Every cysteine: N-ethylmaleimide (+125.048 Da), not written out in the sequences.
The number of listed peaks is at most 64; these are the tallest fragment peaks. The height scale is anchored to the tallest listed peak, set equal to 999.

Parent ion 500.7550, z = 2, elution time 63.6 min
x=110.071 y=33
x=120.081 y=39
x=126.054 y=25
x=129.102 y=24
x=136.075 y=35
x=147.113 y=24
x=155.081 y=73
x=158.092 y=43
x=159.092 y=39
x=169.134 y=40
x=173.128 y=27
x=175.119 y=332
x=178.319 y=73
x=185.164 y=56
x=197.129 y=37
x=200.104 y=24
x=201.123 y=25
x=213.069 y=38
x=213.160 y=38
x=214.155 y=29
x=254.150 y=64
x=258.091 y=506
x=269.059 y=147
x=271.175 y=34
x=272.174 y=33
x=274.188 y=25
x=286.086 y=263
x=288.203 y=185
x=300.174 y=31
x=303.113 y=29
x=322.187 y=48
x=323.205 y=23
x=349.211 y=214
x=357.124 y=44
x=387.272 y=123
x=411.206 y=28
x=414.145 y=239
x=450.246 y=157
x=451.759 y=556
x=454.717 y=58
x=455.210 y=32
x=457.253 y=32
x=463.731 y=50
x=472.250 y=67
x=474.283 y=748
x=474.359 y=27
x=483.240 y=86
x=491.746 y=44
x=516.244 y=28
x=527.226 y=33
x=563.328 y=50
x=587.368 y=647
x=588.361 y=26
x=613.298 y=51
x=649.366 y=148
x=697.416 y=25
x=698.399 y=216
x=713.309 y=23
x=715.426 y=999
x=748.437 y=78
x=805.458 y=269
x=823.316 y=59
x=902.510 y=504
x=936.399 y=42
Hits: {"GCQIWLR": "99%"}
PTMs: only the fixed ones
Molecular formula: C45H69N13O11S
Monoisotopic mass: 999.4960 Da
Matched intensity: 57%
Bond coverage: 6 of 6
Observed mass: 999.495 Da
Order not fixed by the main ion series: none
Fragment annotation:
- y1-NH3, 158.09
- immonium W, 159.09
- y1, 175.12
- a2, 258.09
- y2-NH3, 271.18
- internal-IW-CO, 272.17
- b2, 286.09
- y2, 288.20
- internal-IW, 300.17
- internal-CQ, 357.12
- b3, 414.15
- y3-NH3, 457.25
- y6-NH3++, 463.73
- y6++, 472.25
- y3, 474.28
- precursor-H2O++, 491.75
- b4, 527.23
- y4, 587.37
- y5-NH3, 698.40
- b5, 713.31
- y5, 715.43

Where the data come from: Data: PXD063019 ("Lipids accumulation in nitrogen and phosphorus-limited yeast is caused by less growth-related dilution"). Species listed for the study: Yarrowia lipolytica and Rhodotorula toruloides. Conditions of this sample: strain: IFO0880; material: cells; method: label-free data-dependent acquisition, Orbitrap Fusion Lumos. The protein sample was treated with trypsin for digestion. Tandem mass spectra were obtained by HCD.